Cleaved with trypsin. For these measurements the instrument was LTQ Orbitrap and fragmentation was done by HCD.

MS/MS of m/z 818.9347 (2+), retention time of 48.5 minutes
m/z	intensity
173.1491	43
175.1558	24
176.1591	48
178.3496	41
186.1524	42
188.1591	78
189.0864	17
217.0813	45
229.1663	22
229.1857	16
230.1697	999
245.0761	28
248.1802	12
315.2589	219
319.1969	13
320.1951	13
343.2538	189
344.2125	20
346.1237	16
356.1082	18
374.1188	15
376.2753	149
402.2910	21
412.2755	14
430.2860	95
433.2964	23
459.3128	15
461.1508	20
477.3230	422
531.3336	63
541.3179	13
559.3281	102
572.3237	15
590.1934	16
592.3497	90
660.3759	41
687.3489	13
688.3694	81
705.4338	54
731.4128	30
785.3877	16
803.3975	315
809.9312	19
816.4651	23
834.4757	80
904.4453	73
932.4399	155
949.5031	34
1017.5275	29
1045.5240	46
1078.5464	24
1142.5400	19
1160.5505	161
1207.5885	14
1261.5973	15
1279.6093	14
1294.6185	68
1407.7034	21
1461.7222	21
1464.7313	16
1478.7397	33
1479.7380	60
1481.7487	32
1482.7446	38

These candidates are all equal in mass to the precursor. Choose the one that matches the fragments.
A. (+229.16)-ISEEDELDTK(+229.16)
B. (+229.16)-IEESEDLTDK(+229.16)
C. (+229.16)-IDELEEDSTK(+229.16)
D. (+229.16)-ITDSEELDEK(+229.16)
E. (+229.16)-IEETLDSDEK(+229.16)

A.

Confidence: confident, 99%
Interpreted peaks: y1 +K(+229.16) at 376.2753, y2 +T at 477.3230, y3 +D at 592.3497, y4 +L at 705.4338, y5 +E at 834.4757, y6 +D at 949.5031, y7 +E at 1078.5464, y8 +E at 1207.5885, y9 +S at 1294.6185, b1 +(+229.16)-I at 343.2538, b2 +S at 430.2860, b3 +E at 559.3281, b4 +E at 688.3694, b5 +D at 803.3975, b6 +E at 932.4399, b7 +L at 1045.5240, b8 +D at 1160.5505, b9 +T at 1261.5973, y2-H2O at 459.3128, y5-H2O at 816.4651, b2-H2O at 412.2755, b3-H2O at 541.3179, b5-H2O at 785.3877, b8-H2O at 1142.5400, a1 at 315.2589, a2 at 402.2910, a3 at 531.3336, a4 at 660.3759, a6 at 904.4453, a7 at 1017.5275, precursor-H2O++ at 809.9312, internal-SE-CO at 189.0864, internal-SE at 217.0813, internal-ED at 245.0761, internal-SEE at 346.1237, internal-EED-H2O at 356.1082, internal-EED at 374.1188, internal-SEED at 461.1508, tag ion at 230.1697